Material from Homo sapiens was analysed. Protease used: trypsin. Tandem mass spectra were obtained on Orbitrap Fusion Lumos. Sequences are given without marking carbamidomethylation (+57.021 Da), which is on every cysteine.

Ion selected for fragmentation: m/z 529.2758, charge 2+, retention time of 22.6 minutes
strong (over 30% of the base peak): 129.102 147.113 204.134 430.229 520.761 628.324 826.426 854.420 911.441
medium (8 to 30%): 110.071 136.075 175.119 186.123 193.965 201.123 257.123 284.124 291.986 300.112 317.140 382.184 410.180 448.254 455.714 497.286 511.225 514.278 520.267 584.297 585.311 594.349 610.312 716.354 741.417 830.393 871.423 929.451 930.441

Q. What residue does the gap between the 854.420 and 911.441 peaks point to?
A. With a residue mass of 57.021, glycine (G) matches the gap of 57.021.

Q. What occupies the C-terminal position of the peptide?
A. K, lysine.

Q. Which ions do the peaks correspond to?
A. 129.10 = y1-H2O, 147.11 = y1, 186.12 = y2-H2O, 204.13 = y2, 284.12 = PEG internal, 300.11 = b2-NH3, 317.14 = b2, 430.23 = y4, 520.27 = precursor-H2O²⁺, 520.76 = precursor-NH3²⁺, 610.31 = b5-H2O, 628.32 = b5, 741.42 = y7, 826.43 = a7, 854.42 = b7, 911.44 = b8

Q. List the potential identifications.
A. {"CRPLTPEGK": "99%"}

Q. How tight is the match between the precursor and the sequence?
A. Referenced to the computed m/z of 529.2766, the error is -1.5 ppm.

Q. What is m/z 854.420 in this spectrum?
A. Peak m/z 854.420 -> b7: the first 7 residues (CRPLTPE), charge 1+.

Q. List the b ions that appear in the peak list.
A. b2, b5, b7 and b8.